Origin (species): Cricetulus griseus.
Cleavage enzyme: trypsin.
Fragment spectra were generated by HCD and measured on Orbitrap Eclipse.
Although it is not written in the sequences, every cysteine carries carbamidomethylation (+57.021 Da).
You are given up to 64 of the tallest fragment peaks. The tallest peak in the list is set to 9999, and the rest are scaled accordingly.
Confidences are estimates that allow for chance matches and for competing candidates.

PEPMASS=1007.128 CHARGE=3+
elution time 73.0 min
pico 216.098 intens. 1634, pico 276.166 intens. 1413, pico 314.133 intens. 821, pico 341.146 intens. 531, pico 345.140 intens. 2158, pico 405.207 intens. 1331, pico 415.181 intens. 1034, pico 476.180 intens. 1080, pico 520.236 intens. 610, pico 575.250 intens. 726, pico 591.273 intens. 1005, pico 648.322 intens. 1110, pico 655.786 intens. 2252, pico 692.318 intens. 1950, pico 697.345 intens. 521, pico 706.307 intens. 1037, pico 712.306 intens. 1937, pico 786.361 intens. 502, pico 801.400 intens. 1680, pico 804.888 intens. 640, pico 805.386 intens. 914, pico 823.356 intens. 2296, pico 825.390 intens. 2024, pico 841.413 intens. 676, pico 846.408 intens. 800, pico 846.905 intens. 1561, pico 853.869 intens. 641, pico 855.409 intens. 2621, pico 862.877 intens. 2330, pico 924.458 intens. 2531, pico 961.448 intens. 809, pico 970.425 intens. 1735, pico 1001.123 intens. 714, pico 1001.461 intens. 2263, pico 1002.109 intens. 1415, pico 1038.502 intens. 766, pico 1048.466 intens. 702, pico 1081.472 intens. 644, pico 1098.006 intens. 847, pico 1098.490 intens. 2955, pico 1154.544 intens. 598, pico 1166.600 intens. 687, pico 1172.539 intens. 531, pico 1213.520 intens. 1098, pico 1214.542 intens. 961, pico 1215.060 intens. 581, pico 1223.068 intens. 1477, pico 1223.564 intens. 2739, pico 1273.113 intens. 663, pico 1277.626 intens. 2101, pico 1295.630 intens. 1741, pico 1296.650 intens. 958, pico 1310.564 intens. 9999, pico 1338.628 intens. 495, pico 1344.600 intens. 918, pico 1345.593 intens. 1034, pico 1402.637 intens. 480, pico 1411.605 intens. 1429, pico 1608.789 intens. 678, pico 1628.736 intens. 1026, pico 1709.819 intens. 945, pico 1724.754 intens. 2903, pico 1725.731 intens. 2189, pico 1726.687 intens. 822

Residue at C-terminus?
R = arginine.

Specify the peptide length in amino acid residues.
It has 26 residues.

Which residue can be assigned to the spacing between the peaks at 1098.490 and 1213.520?
gap=115.030; residue=aspartate (D); residue mass=115.027

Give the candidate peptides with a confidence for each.
SQEMVHLVNKEPSETPDQFMTADETR, very high, 99%

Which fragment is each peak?
1310.564 [y11], 1098.490 [y9], 1724.754 [y15], 1223.564 [y21^2 isotope], 855.409 [b15^2], 924.458 [b8], 862.877 [y15^2], 823.356 [y7], 1001.461 [parent-NH3^3], 655.786 [y11^2], 345.140 [b3], 1277.626 [b11-H2O], 825.390 [b7], 692.318 [y6], 712.306 [b6], 1295.630 [b11], 970.425 [y8], 216.098 [b2], 846.905 [b15-NH3^2], 1223.068 [y21^2], 1411.605 [y12], 276.166 [y2], 405.207 [y3], 648.322 [b11^2], 1213.520 [y10], 476.180 [b4], 706.307 [y12^2], 415.181 [internal PSET], 591.273 [y5], 1214.542 [y21-NH3^2], 1709.819 [b15], 805.386 [b14^2 isotope], 1098.006 [y19^2], 314.133 [internal EPS], 961.448 [b17^2], 846.408 [b15-H2O^2], 1038.502 [b9], 575.250 [b5], 1001.123 [parent-H2O^3], 1048.466 [y18^2], 1166.600 [b10], 1608.789 [b14], 1081.472 [y9-NH3], 853.869 [y15-H2O^2], 804.888 [b14^2], 520.236 [y4], 1154.544 [y20^2], 1215.060 [b21^2], 341.146 [internal PDQ], 1402.637 [y24^2]

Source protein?
CD44 antigen (CD44, P20944), residues 326 to 351; it is shared, with other genes numbering 1.

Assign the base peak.
The peak at m/z 1310.564 comes from y11, that is, the last 11 residues (PDQFMTADETR), charge 1+.

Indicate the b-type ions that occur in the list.
b2, b3, b4, b5, b6, b7, b8, b9, b10, b11, b14, b15, b17 and b21.

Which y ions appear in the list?
y2, y3, y4, y5, y6, y7, y8, y9, y10, y11, y12, y15, y18, y19, y20, y21 and y24.